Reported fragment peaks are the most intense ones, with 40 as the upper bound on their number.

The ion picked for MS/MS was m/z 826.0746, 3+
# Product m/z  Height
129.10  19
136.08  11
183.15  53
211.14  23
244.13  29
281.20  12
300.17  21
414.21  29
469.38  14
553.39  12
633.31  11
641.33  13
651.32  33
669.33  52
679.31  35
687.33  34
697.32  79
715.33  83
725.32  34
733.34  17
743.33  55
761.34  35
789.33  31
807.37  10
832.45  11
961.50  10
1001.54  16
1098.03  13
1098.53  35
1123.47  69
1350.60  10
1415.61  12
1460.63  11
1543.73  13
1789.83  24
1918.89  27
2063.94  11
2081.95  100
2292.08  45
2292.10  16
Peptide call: LAPIYENMAEFVHEAEELKDK (probable)
Mods: none
Elemental formula: C111H170N26O36S
Calculated mass: 2475.1992 Da
Mass error: +1.1 ppm
Explained intensity: 27%
Backbone bonds with an ion: 8 of 20
Assignments: y7 (832.45); y8 (961.50); y9 (1098.53); y15 (1789.83); y16 (1918.89); y17 (2081.95); y18 2+ (1098.03); y19 (2292.08); y2-H2O (244.13); y17-H2O (2063.94); imm Y (136.08)

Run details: Digestion enzyme: trypsin.